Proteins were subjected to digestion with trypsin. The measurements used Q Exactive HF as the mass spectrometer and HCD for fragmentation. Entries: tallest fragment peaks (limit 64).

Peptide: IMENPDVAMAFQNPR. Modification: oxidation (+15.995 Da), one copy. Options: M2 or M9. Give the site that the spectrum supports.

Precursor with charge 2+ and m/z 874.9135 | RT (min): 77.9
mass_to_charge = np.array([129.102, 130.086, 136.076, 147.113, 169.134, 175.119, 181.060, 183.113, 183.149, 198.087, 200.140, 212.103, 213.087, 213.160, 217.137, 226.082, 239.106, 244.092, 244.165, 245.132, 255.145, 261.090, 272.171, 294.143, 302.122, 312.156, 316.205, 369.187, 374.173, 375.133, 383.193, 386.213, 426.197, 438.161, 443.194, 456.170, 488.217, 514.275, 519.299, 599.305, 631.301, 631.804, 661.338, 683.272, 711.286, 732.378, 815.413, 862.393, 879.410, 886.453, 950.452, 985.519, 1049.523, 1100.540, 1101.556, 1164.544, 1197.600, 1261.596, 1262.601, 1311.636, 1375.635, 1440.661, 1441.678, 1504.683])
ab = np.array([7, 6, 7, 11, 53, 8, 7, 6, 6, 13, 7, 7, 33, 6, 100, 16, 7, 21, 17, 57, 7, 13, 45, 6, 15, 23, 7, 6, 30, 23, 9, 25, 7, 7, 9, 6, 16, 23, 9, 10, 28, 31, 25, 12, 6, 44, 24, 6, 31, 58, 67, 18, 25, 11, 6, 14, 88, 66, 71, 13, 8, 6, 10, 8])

The location is M9: IMENPDVAM[Oxidation]AFQNPR. It is M9, and not M2, that fits b2 at 245.132, y8 at 950.452 and y11 at 1261.596.

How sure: 0.90
Annotation: y1 at 175.119, y2 at 272.171, y3 at 386.213, y4 at 514.275, y5 at 661.338, y6 at 732.378, y7 at 879.410, y8 at 950.452, y9 at 1049.523, y10 at 1164.544, y11 at 1261.596, y11^2 at 631.301, y12 at 1375.635, y13 at 1504.683, b2 at 245.132, b3 at 374.173, b4 at 488.217, y2-NH3 at 255.145, y3-NH3 at 369.187, y7-CH4SO at 815.413, y7-NH3 at 862.393, y8-CH4SO at 886.453, y9-CH4SO at 985.519, y10-CH4SO at 1100.540, y11-CH4SO at 1197.600, y11-CH4SO^2 at 599.305, y12-CH4SO at 1311.636, b6-NH3 at 683.272, a2 at 217.137, internal NP at 212.103, internal PD at 213.087, internal EN-H2O at 226.082, internal EN at 244.092, internal ME at 261.090, internal PDV at 312.156, internal MEN at 375.133, internal PDVA at 383.193, internal NPDV at 426.197, internal ENPD at 456.170, y11^2 iso1 at 631.804, y11 iso1 at 1262.601